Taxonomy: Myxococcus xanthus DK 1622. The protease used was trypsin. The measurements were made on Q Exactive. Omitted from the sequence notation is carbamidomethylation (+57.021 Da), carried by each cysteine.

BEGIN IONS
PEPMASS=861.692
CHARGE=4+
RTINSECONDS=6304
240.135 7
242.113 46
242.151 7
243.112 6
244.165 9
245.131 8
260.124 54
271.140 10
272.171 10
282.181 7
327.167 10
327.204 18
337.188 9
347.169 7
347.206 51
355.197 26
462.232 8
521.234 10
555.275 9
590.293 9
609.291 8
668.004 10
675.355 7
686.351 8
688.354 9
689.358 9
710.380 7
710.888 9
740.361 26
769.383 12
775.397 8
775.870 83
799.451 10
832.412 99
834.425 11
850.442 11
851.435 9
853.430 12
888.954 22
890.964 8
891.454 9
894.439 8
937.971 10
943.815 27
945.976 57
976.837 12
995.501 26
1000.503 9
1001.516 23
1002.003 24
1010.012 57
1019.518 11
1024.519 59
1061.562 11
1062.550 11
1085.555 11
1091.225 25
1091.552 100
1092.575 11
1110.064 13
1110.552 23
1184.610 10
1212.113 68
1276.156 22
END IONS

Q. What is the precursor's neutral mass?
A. Mass (neutral) 3442.739 Da, computed as (m/z − 1.00728) × 4.

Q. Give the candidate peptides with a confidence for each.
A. TASLSGVNYKGFTVQNLLAYVHERFGEDTAR
Confidence in the match: 0.99
Runners-up: none found

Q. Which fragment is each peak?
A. 242.113 [b3-18], 260.124 [b3], 271.140 [int GVN], 347.206 [y3], 355.197 [b4-18], 462.232 [y4], 555.275 [y14^3+], 609.291 [y10^2+], 740.361 [y12^2+], 775.870 [y13^2+], 832.412 [y14^2+], 834.425 [b16^2+], 888.954 [y15^2+], 890.964 [b17^2+], 945.976 [y16^2+], 995.501 [y26^3+], 1010.012 [y17^2+], 1024.519 [y27^3+], 1091.225 [y29^3+], 1110.064 [y19^2+], 1212.113 [y21^2+], 1276.156 [y22^2+]

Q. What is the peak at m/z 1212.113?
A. m/z 1212.113 is y21^2+: the last 21 residues (GFTVQNLLAYVHERFGEDTAR), charge 2+.

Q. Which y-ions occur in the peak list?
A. y3, y4, y10, y12, y13, y14, y15, y16, y17, y19, y21, y22, y26, y27 and y29.

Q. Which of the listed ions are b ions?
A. b3, b16 and b17.